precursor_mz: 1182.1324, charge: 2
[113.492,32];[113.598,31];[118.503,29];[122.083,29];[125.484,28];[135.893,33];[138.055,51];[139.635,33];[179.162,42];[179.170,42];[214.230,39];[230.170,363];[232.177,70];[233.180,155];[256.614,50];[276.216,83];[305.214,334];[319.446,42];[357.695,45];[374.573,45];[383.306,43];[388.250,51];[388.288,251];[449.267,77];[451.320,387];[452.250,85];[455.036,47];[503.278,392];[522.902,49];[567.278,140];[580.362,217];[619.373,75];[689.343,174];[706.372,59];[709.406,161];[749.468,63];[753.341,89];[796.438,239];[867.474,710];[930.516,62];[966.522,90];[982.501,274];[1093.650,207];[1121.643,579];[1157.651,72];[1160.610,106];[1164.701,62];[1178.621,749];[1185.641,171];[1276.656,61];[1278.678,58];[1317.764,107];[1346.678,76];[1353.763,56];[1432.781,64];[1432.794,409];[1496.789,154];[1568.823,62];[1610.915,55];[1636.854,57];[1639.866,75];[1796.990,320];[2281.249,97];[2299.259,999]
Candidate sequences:
  (+304.21)-M(+15.99)DGEK(+304.21)PVDASEEK(+304.21), 0.99
Theoretical neutral mass: 2362.2508 Da
Precursor error: -0.2 ppm
Intensity explained: 61%
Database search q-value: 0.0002
Source protein: Threonine--tRNA ligase 1, cytoplasmic (Tars1, Q9D0R2)
Protein positions: 13-25
Protein's organism: Mus musculus
Precursor neutral mass: 2362.250 Da
Peak annotations: 451.320 is y1 | 580.362 is y2 | 709.406 is y3 | 796.438 is y4 | 867.474 is y5 | 982.501 is y6 | 1178.621 is y8 | 1610.915 is y9 | 1796.990 is y11 | 452.250 is b1 | 567.278 is b2 | 753.341 is b4 | 1185.641 is b5 | 1496.789 is b8 | 1160.610 is y8-H2O | 503.278 is b2-CH4SO | 689.343 is b4-CH4SO | 1121.643 is b5-CH4SO | 1317.764 is b7-CH4SO | 1432.794 is b8-CH4SO | 1636.854 is b10-H2O | 1157.651 is a5 | 619.373 is int. GEK(+304.21) | 305.214 is whole tag

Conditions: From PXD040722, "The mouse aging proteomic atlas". The sample was prepared from Mus musculus. Recorded for this sample: strain: C57BL/6J; genotype: wild type; mixed in run: ages 6, 15, 24 and 30 months. Enzyme used for proteolysis: trypsin. Data were collected on Orbitrap Fusion Lumos.